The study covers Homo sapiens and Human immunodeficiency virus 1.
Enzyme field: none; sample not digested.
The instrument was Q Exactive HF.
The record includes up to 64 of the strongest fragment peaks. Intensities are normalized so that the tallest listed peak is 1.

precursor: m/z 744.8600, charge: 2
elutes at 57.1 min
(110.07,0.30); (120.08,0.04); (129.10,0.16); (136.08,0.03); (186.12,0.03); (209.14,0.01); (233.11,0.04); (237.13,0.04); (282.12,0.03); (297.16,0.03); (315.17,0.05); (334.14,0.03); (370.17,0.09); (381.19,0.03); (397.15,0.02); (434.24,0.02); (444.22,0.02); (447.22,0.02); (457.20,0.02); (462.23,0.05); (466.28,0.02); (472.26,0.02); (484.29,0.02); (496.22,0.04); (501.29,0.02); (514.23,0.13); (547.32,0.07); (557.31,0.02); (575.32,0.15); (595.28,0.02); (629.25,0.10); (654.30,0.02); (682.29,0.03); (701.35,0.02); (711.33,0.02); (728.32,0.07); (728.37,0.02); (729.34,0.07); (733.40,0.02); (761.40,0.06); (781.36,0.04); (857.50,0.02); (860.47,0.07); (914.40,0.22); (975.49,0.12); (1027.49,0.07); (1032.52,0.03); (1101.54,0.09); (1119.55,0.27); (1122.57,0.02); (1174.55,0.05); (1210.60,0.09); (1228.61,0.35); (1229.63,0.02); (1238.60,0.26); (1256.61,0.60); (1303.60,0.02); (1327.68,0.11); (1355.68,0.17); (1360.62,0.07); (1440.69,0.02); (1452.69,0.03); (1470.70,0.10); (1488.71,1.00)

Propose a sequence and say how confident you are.
KGEFIWVDGSHVD - 99%

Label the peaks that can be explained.
imm H (110.07), imm F (120.08), b2 (186.12), internal HV-CO (209.14), y2 (233.11), internal HV (237.13), internal GSH (282.12), b3-H2O (297.16), b3 (315.17), internal GEF (334.14), y3 (370.17), internal GSHV (381.19), internal DGSH (397.15), a4 (434.24), b4-H2O (444.22), internal GEFI (447.22), y4 (457.20), b4 (462.23), y5-H2O (496.22), y5 (514.23), a5 (547.32), b5-H2O (557.31), b5 (575.32), y6 (629.25), y7 (728.32), a6 (733.40), b6 (761.40), b7 (860.47), y8 (914.40), b8 (975.49), y9 (1027.49), b9 (1032.52), b10-H2O (1101.54), b10 (1119.55), y10 (1174.55), a11 (1228.61), b11-H2O (1238.60), b11 (1256.61), y11 (1303.60), a12 (1327.68), b12 (1355.68), y12 (1360.62), prec (1488.71)

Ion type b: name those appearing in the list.
b2, b3, b4, b5, b6, b7, b8, b9, b10, b11 and b12.

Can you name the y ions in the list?
y2, y3, y4, y5, y6, y7, y8, y9, y10, y11 and y12.